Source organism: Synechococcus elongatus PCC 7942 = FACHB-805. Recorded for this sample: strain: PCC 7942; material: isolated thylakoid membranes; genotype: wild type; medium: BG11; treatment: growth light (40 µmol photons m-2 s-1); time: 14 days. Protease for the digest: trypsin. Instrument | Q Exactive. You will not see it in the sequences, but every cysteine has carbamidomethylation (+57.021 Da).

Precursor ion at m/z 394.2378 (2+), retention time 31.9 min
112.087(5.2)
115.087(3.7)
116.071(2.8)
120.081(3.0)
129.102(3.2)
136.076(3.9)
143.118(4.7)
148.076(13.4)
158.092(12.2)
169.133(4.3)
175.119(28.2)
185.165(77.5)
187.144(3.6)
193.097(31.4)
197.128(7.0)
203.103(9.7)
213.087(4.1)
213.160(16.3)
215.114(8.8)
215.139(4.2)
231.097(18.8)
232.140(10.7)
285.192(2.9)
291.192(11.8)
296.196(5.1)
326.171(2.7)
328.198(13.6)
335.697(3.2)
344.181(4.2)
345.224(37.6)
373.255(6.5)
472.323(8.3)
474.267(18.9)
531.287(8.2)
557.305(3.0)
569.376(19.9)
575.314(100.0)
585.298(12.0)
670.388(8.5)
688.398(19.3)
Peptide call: VLTELGR [99%]
Molecular formula: C34H62N10O11; Monoisotopic mass: 786.4600 Da; Error: +1.4 ppm; Explained intensity: 75%; Bond coverage: 6 of 6
Explained peaks:
112.087(5.2) <immonium R-NH3>
115.087(3.7) <n/a>
116.071(2.8) <n/a>
120.081(3.0) <n/a>
129.102(3.2) <n/a>
136.076(3.9) <n/a>
143.118(4.7) <n/a>
148.076(13.4) <n/a>
158.092(12.2) <y1-NH3>
169.133(4.3) <n/a>
175.119(28.2) <y1>
185.165(77.5) <a2>
187.144(3.6) <internal-LT-CO>
193.097(31.4) <n/a>
197.128(7.0) <internal-LT-H2O>
203.103(9.7) <internal-TE-CO>
213.087(4.1) <internal-TE-H2O>
213.160(16.3) <b2>
215.114(8.8) <y2-NH3>
215.139(4.2) <internal-LT>
231.097(18.8) <internal-TE>
232.140(10.7) <y2>
285.192(2.9) <n/a>
291.192(11.8) <n/a>
296.196(5.1) <b3-H2O>
326.171(2.7) <internal-LTE-H2O>
328.198(13.6) <y3-NH3>
335.697(3.2) <y6-H2O^2+>
344.181(4.2) <internal-LTE>
345.224(37.6) <y3>
373.255(6.5) <n/a>
472.323(8.3) <n/a>
474.267(18.9) <y4>
531.287(8.2) <n/a>
557.305(3.0) <y5-H2O>
569.376(19.9) <n/a>
575.314(100.0) <y5>
585.298(12.0) <n/a>
670.388(8.5) <y6-H2O>
688.398(19.3) <y6>